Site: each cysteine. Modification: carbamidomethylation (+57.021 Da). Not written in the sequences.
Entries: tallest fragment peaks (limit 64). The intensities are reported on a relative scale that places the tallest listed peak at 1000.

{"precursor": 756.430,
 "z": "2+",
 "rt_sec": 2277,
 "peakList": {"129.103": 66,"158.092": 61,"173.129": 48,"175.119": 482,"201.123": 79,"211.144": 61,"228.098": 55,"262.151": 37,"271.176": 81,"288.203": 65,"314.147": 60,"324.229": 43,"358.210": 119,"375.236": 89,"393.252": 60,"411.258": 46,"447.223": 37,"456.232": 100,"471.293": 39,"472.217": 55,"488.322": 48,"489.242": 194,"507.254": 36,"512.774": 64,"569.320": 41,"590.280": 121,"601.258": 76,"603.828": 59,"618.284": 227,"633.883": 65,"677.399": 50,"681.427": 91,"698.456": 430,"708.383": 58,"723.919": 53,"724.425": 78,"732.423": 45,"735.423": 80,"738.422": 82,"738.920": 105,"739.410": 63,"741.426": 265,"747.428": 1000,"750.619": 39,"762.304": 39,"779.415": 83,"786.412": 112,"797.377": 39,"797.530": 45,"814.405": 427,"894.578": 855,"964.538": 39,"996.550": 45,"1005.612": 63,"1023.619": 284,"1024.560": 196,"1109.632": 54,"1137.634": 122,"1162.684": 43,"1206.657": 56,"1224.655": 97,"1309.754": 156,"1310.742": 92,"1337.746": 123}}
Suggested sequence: ASSSREPVPLLSIR, high, 99%
Mods: none | Calculated monoisotopic mass: 1510.8467 Da | Explained intensity: 78% | Residues the ladder does not order: A1-S2, S4-R5
What each peak is: y1-NH3 = 158.092, LS-CO internal = 173.129, y1 = 175.119, LS internal = 201.123, PL internal = 211.144, b3-H2O = 228.098, y2-NH3 = 271.176, y2 = 288.203, PLL internal = 324.229, y3-NH3 = 358.210, y3 = 375.236, PLLS internal = 411.258, b9-H2O++ = 447.223, b9++ = 456.232, y4-NH3 = 471.293, b5-NH3 = 472.217, y4 = 488.322, b5 = 489.242, b10++ = 512.774, b11++ = 569.320, b6-NH3 = 601.258, b12-H2O++ = 603.828, b6 = 618.284, y11++ = 633.883, y12++ = 677.399, y6-NH3 = 681.427, y6 = 698.456, prec-H2O++ = 747.428, a8 = 786.412, b8-NH3 = 797.377, y7 = 797.530, b8 = 814.405, y8 = 894.578, y9-H2O = 1005.612, y9 = 1023.619, a11 = 1109.632, b11 = 1137.634, y10-NH3 = 1162.684, b12-H2O = 1206.657, b12 = 1224.655, a13 = 1309.754, b13 = 1337.746

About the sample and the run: Sample conditions: run type: standard. Fragmentation | HCD. No biological sample was used; the peptides were synthesised.